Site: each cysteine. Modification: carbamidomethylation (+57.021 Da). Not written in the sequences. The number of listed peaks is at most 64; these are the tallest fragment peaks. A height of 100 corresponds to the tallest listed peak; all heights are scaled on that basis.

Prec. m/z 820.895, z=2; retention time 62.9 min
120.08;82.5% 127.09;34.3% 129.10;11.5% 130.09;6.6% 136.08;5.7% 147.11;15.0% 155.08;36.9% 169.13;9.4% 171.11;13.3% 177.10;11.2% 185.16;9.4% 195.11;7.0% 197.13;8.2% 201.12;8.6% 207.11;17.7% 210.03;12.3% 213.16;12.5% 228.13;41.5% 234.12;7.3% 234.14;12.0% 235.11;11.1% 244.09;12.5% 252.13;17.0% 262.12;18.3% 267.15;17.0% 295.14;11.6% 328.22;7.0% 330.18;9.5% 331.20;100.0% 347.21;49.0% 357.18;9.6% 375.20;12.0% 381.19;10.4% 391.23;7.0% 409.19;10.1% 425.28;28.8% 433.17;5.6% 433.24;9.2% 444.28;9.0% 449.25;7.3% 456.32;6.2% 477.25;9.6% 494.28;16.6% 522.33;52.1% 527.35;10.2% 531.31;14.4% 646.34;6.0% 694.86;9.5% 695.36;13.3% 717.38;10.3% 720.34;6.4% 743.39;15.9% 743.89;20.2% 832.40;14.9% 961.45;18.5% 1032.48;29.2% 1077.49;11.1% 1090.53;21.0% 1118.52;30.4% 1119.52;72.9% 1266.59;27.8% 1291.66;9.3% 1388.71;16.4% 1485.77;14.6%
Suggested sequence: LGGFFSAEDADSLPSK
Match probability: 99%
PTMs: none | Molecular formula: C73H109N17O26 | Backbone bonds with an ion: 14 of 15 | Measured neutral mass: 1639.775 Da | Order taken from the database: L1-G2
Fragment annotation: 331.20 = y3 | 120.08 = imm(F) | 1119.52 = y11 | 347.21 = a4 | 228.13 = b3 | 1032.48 = y10 | 1266.59 = y12 | 961.45 = y9 | 262.12 = internal GGF | 207.11 = internal FS-CO | 267.15 = internal FF-CO | 147.11 = y1 | 832.40 = y8 | 531.31 = y5 | 171.11 = b2 | 375.20 = b4 | 234.14 = y2 | 295.14 = internal FF | 129.10 = y1-H2O | 235.11 = internal FS | 717.38 = y7 | 409.19 = internal GGFF | 444.28 = y4 | 201.12 = internal SL | 130.09 = y1-NH3 | 646.34 = y6

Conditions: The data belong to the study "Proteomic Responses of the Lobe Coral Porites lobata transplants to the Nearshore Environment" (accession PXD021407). This sample is of Porites lobata origin. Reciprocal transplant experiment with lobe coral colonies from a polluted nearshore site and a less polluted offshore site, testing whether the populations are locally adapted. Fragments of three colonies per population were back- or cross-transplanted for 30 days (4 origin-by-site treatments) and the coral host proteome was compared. Coral host S9 fraction in 6 M urea, centrifuged to remove zooxanthellae; reduced, alkylated, trypsin-digested; nanoLC C18 (5-35% acetonitrile, 90 min) on Q Exactive, top-20 DDA, triplicate injections, QC every 5th injection. The sample: material: coral fragment; extract: host S9 post-mitochondrial protein fraction, tryptic digest. The peptides come from proteins digested with trypsin. Spectra from Q Exactive, fragmentation method HCD.